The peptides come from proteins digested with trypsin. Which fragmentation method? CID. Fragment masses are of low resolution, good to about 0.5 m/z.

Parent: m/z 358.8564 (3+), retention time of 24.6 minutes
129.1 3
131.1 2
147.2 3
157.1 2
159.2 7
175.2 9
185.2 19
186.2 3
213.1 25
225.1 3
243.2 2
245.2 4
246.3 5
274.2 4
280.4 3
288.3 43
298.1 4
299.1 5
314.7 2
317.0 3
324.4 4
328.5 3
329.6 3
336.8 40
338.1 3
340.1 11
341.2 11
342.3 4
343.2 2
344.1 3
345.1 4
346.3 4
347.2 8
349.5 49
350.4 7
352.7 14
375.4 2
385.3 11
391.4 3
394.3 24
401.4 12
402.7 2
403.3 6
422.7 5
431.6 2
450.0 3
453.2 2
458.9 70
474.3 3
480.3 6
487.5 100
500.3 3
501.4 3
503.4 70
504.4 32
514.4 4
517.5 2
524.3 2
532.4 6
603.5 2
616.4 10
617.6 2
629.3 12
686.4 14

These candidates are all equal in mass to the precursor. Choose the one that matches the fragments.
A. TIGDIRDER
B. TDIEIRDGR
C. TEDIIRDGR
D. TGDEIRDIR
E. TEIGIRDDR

Option D. Number of matched b and y ions: 7 for A, 6 for B, 8 for C, 11 for D and 7 for E.

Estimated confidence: 99%
Ion assignments: a2 131.1, b2 159.2, y1 175.2, b3 274.2, y4^2+ 280.4, y2 288.3, y5^2+ or b6^2+ 336.8, y3-18 or b7-18^2+ 385.3, b7^2+ 394.3, y6^2+ 401.4, y7^2+ 458.9, y8^2+ 487.5